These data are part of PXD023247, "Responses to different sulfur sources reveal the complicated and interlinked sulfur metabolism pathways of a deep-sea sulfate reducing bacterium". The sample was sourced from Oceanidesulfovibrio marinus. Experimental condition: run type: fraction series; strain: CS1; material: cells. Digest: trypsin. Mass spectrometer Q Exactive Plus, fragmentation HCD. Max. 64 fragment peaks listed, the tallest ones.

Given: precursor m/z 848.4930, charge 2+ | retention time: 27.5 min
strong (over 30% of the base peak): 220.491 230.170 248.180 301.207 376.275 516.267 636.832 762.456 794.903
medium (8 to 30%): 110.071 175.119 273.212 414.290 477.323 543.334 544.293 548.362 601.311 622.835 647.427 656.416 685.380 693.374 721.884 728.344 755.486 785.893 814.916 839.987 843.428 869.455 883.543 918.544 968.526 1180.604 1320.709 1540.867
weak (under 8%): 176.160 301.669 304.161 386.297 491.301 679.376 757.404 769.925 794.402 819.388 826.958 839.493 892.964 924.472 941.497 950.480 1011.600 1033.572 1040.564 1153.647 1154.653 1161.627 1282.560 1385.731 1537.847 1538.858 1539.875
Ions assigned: 110.071: imm(H) | 230.170: intact tag | 273.212: a1 | 301.207: b1 | 376.275: y1 | 386.297: a2 | 414.290: b2 | 491.301: y2 | 543.334: b3 | 656.416: b4 | 685.380: y4 | 755.486: b5 | 839.493: prec-18^2 | 883.543: b6 | 924.472: y6-17 | 941.497: y6 | 1011.600: b7 | 1040.564: y7 | 1153.647: y8 | 1154.653: y8 M+1 | 1320.709: b10
Best hit: [TMT6plex]-AIELVQQGHDK[TMT6plex]
Assignment confidence: high
Monoisotopic mass: 1694.9721 Da
Precursor mass error: -0.4 ppm
Bond coverage: 9 of 10
Order taken from the database: G8-H9